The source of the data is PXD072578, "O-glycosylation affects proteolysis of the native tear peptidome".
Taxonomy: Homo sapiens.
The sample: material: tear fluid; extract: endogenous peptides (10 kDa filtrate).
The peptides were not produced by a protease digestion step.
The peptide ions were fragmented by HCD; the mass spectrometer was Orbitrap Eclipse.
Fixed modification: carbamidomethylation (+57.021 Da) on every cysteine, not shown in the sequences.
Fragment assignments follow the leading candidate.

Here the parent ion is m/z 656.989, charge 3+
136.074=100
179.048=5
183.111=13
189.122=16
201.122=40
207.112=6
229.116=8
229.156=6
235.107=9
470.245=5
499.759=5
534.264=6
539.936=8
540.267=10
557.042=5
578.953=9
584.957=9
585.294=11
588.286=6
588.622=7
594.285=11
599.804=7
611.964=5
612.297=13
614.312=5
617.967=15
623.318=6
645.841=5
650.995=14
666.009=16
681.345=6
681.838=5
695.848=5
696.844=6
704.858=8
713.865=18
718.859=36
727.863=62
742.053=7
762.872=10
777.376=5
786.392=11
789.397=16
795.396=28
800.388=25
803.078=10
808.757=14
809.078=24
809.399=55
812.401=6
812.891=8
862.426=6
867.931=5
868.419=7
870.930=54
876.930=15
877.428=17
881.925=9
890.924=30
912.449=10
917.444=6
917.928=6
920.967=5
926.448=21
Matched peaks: 136.074 is Imm-Y, 727.863 is b_12²⁺, 809.399 is b_13²⁺, 870.930 is y_14²⁺, 201.122 is a_2, 718.859 is b_12-H2O²⁺, 890.924 is b_14²⁺, 800.388 is b_13-H2O²⁺, 926.448 is b_15²⁺, 789.397 is y_13²⁺, 189.122 is y_2, 650.995 is p-H2O³⁺, 881.925 is b_14-H2O²⁺, 235.107 is internal YA, 229.116 is b_2, 599.804 is b_10-H2O²⁺, 207.112 is internal YA-CO, 917.928 is b_15-NH3²⁺, 917.444 is b_15-H2O²⁺, 862.426 is y_14-NH3²⁺, 645.841 is y_10²⁺
Rank 1: EVYGTERQPRTHYYAV
Estimated confidence: 0.90
Chemical formula: C88H129N25O27; Calculated mass: 1967.9490 Da; Intensity explained: 57%; Backbone bonds with an ion: 7 of 15; Protein's organism: Homo sapiens; Observed mass: 1967.945 Da